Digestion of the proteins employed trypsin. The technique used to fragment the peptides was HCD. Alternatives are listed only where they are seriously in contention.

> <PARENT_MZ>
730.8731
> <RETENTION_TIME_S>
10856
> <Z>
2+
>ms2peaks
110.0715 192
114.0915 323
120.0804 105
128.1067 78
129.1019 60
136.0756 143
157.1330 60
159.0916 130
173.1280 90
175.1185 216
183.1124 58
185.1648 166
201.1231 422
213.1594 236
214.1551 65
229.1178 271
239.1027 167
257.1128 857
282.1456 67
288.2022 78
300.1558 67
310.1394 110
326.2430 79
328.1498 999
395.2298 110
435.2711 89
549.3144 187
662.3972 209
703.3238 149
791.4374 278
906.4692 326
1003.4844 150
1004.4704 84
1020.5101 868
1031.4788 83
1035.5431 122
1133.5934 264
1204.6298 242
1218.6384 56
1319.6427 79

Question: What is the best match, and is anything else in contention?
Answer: [+42.0106]-VDALNDEINFLR [99%]

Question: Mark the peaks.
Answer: b3 328.15, y8 1020.51, b2 257.11, y7 906.47, a1 114.09, y6 791.44, a2 229.12, y9 1133.59, y10 1204.63, y1 175.12, y5 662.40, y4 549.31, b2-H2O 239.10, y8-NH3 1003.48, b3-H2O 310.14, imm(F) 120.08, y3 435.27, y2 288.20, a3 300.16